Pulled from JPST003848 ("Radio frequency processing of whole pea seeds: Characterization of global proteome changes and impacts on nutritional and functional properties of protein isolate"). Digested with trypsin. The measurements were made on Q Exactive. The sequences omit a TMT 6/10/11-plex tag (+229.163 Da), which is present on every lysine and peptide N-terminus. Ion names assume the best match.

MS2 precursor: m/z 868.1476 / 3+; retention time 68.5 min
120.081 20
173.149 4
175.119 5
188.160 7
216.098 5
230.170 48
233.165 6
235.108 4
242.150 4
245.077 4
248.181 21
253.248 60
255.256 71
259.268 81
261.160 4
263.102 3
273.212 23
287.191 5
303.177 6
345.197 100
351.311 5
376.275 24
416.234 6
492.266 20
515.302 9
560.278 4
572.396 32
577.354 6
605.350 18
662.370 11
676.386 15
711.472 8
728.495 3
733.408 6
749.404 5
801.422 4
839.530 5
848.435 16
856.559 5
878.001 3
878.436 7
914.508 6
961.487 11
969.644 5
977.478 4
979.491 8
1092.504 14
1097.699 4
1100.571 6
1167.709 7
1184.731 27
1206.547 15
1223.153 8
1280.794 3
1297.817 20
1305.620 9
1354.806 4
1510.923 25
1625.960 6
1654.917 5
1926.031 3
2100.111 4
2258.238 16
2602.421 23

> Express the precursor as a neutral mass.
2601.421 Da, calculated as (m/z − 1.00728) × 3.

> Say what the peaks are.
376.275 = y1 +K; 572.396 = y3 +PV; 728.495 = y4 +R; 856.559 = y5 +Q; 969.644 = y6 +I; 1097.699 = y7 +Q; 1184.731 = y8 +S; 1297.817 = y9 +I; 1510.923 = y11 +NV; 1625.960 = y12 +D; 878.001 = y13++ +E; 2258.238 = y18; 345.197 = b1 +N[Deamidated]; 492.266 = b2 +F; 605.350 = b3 +L; 676.386 = b4 +A; 733.408 = b5 +G; 848.435 = b6 +D; 977.478 = b7 +E; 1092.504 = b8 +D; 1206.547 = b9 +N; 1305.620 = b10 +V; 711.472 = y4-NH3; 839.530 = y5-NH3; 1167.709 = y8-NH3; 1280.794 = y9-NH3; 577.354 = a3; 2602.421 = p; 216.098 = SQ internal; 233.165 = FL-CO internal; 242.150 = QI internal; 245.077 = DE internal; 261.160 = FL internal; 120.081 = imm(F); 230.170 = intact tag

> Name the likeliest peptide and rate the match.
N[Deamidated]FLAGDEDNVISQIQRPVK
How sure: high
Could also be: none found

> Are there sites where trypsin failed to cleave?
Zero missed sites.

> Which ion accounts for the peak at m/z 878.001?
For m/z 878.001, the assignment is y13++: the last 13 residues (EDNVISQIQRPVK), charge 2+.

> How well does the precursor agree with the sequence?
The calculated m/z equals 868.1462; accordingly, the error equals +1.6 ppm.

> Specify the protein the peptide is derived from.
Vicilin (P13918, Pisum sativum), residues 396 to 414 (other genes whose proteins hold it: 3).